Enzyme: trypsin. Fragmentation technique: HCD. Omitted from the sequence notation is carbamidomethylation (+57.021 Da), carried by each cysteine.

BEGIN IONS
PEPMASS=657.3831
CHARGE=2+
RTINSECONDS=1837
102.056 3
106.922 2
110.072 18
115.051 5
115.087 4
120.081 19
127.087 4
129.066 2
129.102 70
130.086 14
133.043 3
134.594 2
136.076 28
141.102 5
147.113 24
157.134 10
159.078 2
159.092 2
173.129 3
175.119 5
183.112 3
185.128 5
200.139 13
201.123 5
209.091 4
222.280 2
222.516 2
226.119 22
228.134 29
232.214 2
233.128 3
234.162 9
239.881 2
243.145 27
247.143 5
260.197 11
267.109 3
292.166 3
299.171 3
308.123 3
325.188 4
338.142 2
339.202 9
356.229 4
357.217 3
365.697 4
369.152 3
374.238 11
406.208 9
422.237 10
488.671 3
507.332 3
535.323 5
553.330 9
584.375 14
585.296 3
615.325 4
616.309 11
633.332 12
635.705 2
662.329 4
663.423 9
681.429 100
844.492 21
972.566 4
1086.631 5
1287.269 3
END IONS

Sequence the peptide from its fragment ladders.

The precursor at m/z 657.3831, charge 2+, has a neutral mass of 1312.752 Da.

Reading the y ions from the C-terminus, with water plus a proton (19.018) as the start:
y1 147.113: +128.095 = K
y2 260.197: +113.084 = L/I
y3 374.238: +114.041 = N
y5 584.375: +210.137 = possibly L/I + P (order not shown)
y6 681.429: +97.054 = P
y7 844.492: +163.063 = Y
y9 1086.631: +242.139 = possibly E + L/I, or K + N (order not shown)
Delta (MH+ - last y): 227.13 = possibly A + R, or L/I + N, or Q + V (order not shown)

b series read N-terminus first; origin at a proton (1.007):
b ion 115.051: +114.044 = possibly N, or G + G
b ion 228.134: +113.083 = L/I
b ion 633.332: +405.198 = an open gap

That gives [114.044]L[242.139]YP[210.137]NLK; these steps do not settle the rest. Leu and Ile weigh the same, so both are written L.

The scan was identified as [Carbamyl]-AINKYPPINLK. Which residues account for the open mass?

The gap of 114.044 is [Carbamyl]-A, calculated 114.043.
The gap of 242.139 is NK, calculated 242.138.
The gap of 210.137 is PI, calculated 210.137.
Its calculated mass is 1312.750 Da, and the precursor gives 1312.752.

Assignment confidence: 0.99
Peak identities:
| m/z | ion |
|---|---|
| 115.05 | b1 |
| 129.10 | y1-H2O |
| 130.09 | y1-NH3 |
| 136.08 | immonium Y |
| 147.11 | y1 |
| 200.14 | a2 |
| 228.13 | b2 |
| 243.15 | int NK |
| 260.20 | y2 |
| 292.17 | int KY |
| 325.19 | int PIN |
| 356.23 | y3-H2O |
| 357.22 | y3-NH3 |
| 365.70 | b6++ |
| 374.24 | y3 |
| 406.21 | int NKY |
| 422.24 | int PPIN |
| 535.32 | int PPINL |
| 584.38 | y5 |
| 615.33 | b5-H2O |
| 616.31 | b5-NH3 |
| 633.33 | b5 |
| 681.43 | y6 |
| 844.49 | y7 |
| 1086.63 | y9 |